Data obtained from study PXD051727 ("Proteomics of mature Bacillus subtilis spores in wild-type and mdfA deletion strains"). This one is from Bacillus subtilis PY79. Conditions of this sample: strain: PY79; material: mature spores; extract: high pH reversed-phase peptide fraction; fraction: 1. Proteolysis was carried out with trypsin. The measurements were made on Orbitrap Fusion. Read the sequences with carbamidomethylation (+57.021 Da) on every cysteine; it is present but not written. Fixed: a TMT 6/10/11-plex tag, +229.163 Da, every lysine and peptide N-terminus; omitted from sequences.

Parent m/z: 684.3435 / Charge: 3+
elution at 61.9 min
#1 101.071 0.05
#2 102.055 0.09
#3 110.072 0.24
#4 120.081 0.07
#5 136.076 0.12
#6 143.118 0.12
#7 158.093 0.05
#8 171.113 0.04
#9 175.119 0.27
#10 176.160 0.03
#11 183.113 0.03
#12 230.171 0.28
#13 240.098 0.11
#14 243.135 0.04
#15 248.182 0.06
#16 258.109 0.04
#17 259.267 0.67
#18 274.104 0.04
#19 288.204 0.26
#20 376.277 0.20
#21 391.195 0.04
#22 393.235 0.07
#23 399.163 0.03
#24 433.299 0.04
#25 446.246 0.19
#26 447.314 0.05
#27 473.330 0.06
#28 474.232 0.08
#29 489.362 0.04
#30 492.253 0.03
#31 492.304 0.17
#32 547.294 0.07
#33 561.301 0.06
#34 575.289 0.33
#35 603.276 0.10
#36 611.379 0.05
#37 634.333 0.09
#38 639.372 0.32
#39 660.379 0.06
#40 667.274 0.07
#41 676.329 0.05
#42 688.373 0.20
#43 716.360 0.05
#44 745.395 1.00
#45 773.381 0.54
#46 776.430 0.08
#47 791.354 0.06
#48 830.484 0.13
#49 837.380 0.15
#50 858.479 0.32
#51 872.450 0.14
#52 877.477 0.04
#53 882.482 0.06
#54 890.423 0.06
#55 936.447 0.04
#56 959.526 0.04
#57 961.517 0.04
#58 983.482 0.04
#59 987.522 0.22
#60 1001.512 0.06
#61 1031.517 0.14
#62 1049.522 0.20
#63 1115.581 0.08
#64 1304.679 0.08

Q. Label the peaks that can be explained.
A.
m/z 175.119: y1 +R
m/z 391.195: y3 +TD
m/z 667.274: y5 +EM[Oxidation]
m/z 837.380: y7 +GI
m/z 936.447: y8 +V
m/z 446.246: b2 +TD
m/z 575.289: b3 +E
m/z 688.373: b4 +L
m/z 745.395: b5 +G
m/z 858.479: b6 +L
m/z 987.522: b7 +E
m/z 1115.581: b8 +Q
m/z 158.093: y1-NH3
m/z 474.232: y4-CH4SO
m/z 603.276: y5-CH4SO
m/z 716.360: y6-CH4SO
m/z 773.381: y7-CH4SO
m/z 872.450: y8-CH4SO
m/z 547.294: a3
m/z 660.379: a4
m/z 830.484: a6
m/z 959.526: a7
m/z 101.071: imm(Q)
m/z 102.055: imm(E)
m/z 230.171: cleaved tag

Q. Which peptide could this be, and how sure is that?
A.
  TDELGLEQVGIEM[Oxidation]TDR | 99%